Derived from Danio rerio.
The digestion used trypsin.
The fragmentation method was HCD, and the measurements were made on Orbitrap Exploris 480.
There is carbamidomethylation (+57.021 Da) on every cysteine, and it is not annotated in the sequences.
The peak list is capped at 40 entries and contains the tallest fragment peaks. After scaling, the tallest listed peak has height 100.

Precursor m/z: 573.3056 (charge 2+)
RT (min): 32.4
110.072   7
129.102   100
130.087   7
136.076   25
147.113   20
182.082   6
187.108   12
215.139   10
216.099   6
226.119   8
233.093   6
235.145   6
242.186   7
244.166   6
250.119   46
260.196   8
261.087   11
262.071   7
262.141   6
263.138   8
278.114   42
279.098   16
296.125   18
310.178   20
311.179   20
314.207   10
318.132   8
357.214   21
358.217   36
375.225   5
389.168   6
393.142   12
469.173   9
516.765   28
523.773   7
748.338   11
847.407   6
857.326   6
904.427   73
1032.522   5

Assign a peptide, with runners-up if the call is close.
1) LKGVEDELDK | confident

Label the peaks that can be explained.
129.10 [y1-H2O], 904.43 [y8], 516.77 [y9^2], 357.21 [y3-H2O], 147.11 [y1], 748.34 [y6], 242.19 [b2], 130.09 [y1-NH3], 847.41 [y7], 262.14 [y2], 375.23 [y3], 1032.52 [y9]

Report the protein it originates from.
Tropomyosin 2 (beta) (tpm2, A0A0R4IM99), residues 50 to 59.

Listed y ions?
y1, y2, y3, y6, y7, y8 and y9.

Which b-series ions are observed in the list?
b2.